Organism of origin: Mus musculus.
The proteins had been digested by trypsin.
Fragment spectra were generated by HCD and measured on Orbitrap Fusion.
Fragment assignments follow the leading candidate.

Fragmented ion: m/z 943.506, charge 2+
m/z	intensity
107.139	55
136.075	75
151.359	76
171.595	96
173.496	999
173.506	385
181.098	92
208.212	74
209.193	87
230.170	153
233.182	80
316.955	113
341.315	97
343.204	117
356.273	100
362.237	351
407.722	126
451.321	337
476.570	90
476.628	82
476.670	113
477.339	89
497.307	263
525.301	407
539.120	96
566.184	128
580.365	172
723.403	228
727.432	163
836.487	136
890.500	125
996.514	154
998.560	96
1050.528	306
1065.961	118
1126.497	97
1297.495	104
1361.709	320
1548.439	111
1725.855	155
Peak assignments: immonium Y at 136.075, b(1) at 362.237, y(1) at 451.321, a(2) at 497.307, b(2) at 525.301, y(2) at 580.365, b(4) at 723.403, y(3) at 727.432, b(5) at 836.487, y(4) at 890.500, b(6) at 996.514, y(5) at 1050.528, y(8) at 1361.709
Peptide: [TMTpro]-GYPTIC[Carbamidomethyl]YFEK[TMTpro] (prob. 99%)
PTMs: a TMTpro tag on the N-terminus, carbamidomethylation on C6 and a TMTpro tag on K10
Protein: Protein disulfide-isomerase A5 (Pdia5, Q921X9)
Protein positions: 224-233
Taxon: Mus musculus